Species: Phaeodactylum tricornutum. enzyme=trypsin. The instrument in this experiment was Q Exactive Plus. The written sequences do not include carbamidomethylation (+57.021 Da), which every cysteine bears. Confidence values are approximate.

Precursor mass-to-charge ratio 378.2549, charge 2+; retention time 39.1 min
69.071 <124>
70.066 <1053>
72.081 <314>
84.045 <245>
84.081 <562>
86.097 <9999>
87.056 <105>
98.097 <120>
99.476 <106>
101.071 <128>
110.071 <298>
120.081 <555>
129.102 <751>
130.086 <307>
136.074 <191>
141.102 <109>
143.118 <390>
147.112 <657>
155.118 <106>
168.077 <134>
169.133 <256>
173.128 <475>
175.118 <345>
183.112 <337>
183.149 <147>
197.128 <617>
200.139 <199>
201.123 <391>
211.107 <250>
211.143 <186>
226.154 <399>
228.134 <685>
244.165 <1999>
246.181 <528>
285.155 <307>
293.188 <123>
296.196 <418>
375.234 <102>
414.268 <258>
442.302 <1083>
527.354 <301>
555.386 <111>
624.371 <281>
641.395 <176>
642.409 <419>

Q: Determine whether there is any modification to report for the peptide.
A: No modifications to list.

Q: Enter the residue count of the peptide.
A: Number of residues: 7.

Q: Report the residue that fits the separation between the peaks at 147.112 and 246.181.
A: Peak-to-peak difference 99.069; matches valine (V), residue mass 99.068.

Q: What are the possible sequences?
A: LSIPVVK
Confidence: 98%

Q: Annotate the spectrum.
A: 147.11 = y1, 246.18 = y2, 442.30 = y4, 555.39 = y5, 201.12 = b2, 129.10 = y1-H2O, 130.09 = y1-NH3, 183.11 = b2-H2O, 296.20 = b3-H2O, 173.13 = a2, 169.13 = int(PV-CO), 183.15 = int(IP-CO), 197.13 = int(PV), 211.14 = int(IP), 70.07 = imm. P, 72.08 = imm. V, 84.08 = imm. K-NH3, 86.10 = imm. L/I

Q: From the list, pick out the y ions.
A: y1, y2, y4 and y5.

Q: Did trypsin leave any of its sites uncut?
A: The peptide contains none.